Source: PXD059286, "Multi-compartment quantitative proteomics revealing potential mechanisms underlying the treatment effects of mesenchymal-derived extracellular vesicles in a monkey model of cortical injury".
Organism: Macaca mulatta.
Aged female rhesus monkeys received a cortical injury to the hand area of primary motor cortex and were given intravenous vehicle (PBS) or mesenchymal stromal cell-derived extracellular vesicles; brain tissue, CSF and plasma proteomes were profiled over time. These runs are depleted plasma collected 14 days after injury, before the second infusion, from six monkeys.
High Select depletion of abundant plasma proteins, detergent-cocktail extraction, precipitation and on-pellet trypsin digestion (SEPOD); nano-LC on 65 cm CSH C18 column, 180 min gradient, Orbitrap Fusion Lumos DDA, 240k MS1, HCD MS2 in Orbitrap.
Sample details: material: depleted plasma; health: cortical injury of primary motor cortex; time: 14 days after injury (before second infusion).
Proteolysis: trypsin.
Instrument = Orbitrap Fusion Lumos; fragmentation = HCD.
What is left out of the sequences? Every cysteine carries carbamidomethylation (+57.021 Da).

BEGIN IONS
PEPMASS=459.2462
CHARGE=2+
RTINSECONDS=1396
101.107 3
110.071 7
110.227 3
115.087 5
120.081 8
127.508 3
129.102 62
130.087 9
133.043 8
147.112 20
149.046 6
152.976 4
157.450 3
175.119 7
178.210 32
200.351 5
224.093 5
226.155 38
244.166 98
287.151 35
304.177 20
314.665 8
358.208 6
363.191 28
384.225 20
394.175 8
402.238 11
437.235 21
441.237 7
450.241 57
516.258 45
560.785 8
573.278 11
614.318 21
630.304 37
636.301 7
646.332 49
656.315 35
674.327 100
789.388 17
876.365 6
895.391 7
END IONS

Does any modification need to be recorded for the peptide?
No modification to report.

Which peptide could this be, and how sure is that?
1) FRPDGTPK, probability 99%

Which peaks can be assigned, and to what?
y1 147.112 | y2 244.166 | y4 402.238 | y6 614.318 | b2 304.177 | b4 516.258 | b5 573.278 | b6 674.327 | y1-H2O 129.102 | y1-NH3 130.087 | y2-H2O 226.155 | y4-H2O 384.225 | b2-NH3 287.151 | b6-H2O 656.315 | a6 646.332 | precursor-H2O^2 450.241 | immonium K 101.107 | immonium F 120.081

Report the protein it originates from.
Serum amyloid A protein (SAA4, F6V9Q5), residues 121 to 128.

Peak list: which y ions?
y1, y2, y4 and y6.

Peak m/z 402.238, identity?
The signal at m/z 402.238 corresponds to y4, namely the last 4 residues (GTPK), charge 1+.

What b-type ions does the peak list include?
b2, b4, b5 and b6.